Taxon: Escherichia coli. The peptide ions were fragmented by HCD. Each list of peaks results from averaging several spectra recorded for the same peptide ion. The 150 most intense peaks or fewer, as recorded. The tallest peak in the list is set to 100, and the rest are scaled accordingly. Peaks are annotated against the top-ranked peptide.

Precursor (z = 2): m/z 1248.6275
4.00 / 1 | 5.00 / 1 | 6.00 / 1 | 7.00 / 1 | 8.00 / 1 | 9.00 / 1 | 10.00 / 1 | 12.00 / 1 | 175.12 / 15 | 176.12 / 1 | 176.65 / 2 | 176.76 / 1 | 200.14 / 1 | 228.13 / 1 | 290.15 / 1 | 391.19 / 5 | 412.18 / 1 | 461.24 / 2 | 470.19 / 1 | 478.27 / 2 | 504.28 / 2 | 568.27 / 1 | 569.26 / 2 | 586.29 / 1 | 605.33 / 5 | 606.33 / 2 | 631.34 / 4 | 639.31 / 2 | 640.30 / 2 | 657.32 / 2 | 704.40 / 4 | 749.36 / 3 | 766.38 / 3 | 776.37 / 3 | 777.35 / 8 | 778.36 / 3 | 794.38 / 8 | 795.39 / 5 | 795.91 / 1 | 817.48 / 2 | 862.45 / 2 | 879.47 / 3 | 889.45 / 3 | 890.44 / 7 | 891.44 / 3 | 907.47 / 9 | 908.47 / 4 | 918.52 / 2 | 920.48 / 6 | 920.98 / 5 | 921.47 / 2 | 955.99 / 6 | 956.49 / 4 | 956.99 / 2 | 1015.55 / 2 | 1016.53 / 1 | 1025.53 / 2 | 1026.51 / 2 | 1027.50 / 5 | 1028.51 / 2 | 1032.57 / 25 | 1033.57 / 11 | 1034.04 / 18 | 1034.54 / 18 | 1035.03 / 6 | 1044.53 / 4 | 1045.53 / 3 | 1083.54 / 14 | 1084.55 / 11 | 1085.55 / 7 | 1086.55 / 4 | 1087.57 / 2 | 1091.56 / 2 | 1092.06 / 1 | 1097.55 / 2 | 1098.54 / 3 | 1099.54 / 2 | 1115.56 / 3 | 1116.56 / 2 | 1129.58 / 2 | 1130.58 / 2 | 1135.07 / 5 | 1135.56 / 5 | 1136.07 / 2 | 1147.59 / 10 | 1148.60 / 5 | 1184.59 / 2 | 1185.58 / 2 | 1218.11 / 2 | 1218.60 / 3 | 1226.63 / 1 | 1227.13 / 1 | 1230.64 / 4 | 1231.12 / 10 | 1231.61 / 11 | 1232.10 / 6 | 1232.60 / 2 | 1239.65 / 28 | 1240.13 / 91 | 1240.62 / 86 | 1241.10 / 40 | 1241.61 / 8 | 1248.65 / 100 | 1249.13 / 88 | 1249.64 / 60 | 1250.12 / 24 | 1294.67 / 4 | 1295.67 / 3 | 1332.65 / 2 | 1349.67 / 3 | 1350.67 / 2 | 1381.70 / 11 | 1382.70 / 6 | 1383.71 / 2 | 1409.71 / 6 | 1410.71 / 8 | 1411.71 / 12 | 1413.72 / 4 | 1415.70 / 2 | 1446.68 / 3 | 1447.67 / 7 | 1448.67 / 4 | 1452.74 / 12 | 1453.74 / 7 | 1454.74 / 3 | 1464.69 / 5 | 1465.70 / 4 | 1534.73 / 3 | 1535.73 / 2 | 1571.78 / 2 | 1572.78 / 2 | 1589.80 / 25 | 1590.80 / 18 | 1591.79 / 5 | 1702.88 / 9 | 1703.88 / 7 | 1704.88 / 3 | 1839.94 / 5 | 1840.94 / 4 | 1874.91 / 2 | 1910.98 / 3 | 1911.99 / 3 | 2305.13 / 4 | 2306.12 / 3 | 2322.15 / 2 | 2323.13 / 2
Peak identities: 175.12 -> y1; 176.12 -> y1 iso1; 200.14 -> a2; 228.13 -> b2; 290.15 -> y2; 391.19 -> y3; 412.18 -> b4-H2O; 470.19 -> b5-NH3; 504.28 -> y4; 568.27 -> b6-H2O; 569.26 -> b6-NH3; 586.29 -> b6; 605.33 -> y5; 606.33 -> y5 iso1; 639.31 -> b7-H2O; 640.30 -> b7-NH3; 657.32 -> b7; 704.40 -> y6; 766.38 -> a8; 776.37 -> b8-H2O; 777.35 -> b8-NH3; 778.36 -> b8-NH3 iso1; 794.38 -> b8; 795.39 -> b8 iso1; 817.48 -> y7; 879.47 -> a9; 889.45 -> b9-H2O; 890.44 -> b9-NH3; 891.44 -> b9-NH3 iso1; 907.47 -> b9; 908.47 -> b9 iso1; 918.52 -> y8; 920.48 -> y16 2+; 920.98 -> y16 2+ iso1; 921.47 -> y16 2+ iso2; 955.99 -> y17 2+; 956.49 -> y17 2+ iso1; 956.99 -> y17 2+ iso2; 1015.55 -> y9-NH3; 1016.53 -> a10; 1025.53 -> y19-NH3 2+; 1026.51 -> b10-H2O; 1027.50 -> b10-NH3; 1028.51 -> b10-NH3 iso1; 1032.57 -> y9; 1033.57 -> y9 iso1; 1034.04 -> y19 2+; 1034.54 -> y19 2+ iso1; 1035.03 -> y19 2+ iso2; 1044.53 -> b10; 1045.53 -> b10 iso1; 1087.57 -> a11; 1091.56 -> y20 2+; 1092.06 -> y20 2+ iso1; 1097.55 -> b11-H2O; 1098.54 -> b11-NH3; 1099.54 -> b11-NH3 iso1; 1115.56 -> b11; 1116.56 -> b11 iso1; 1129.58 -> y10-H2O; 1130.58 -> y10-H2O iso1; 1135.07 -> y21 2+; 1135.56 -> y21 2+ iso1; 1136.07 -> y21 2+ iso2; 1147.59 -> y10; 1148.60 -> y10 iso1; 1184.59 -> y22 2+; 1185.58 -> b12-NH3; 1240.13 -> p-NH3 2+; 1240.62 -> p-NH3 2+ iso1; 1241.10 -> p-NH3 2+ iso2; 1241.61 -> p-NH3 2+ iso3; 1294.67 -> y11; 1295.67 -> y11 iso1; 1332.65 -> b13-NH3; 1349.67 -> b13; 1350.67 -> b13 iso1; 1381.70 -> y12; 1382.70 -> y12 iso1; 1383.71 -> y12 iso2; 1446.68 -> b14-H2O; 1447.67 -> b14-NH3; 1448.67 -> b14-NH3 iso1; 1452.74 -> y13; 1453.74 -> y13 iso1; 1454.74 -> y13 iso2; 1464.69 -> b14; 1465.70 -> b14 iso1; 1571.78 -> y14-H2O; 1572.78 -> y14-NH3; 1589.80 -> y14; 1590.80 -> y14 iso1; 1591.79 -> y14 iso2; 1702.88 -> y15; 1703.88 -> y15 iso1; 1704.88 -> y15 iso2; 1839.94 -> y16; 1840.94 -> y16 iso1; 1874.91 -> b18-NH3; 1910.98 -> y17; 1911.99 -> y17 iso1; 2305.13 -> b22-NH3; 2306.12 -> b22-NH3 iso1; 2322.15 -> b22; 2323.13 -> b22 iso1
Potential peptides:
#1 QVSDGVAHIHASFN[+0.9840]NTIVTITDR [0.99]
Theoretical neutral mass: 2495.2405 Da; Share of listed intensity explained: 61%; Order taken from the database: G5-V6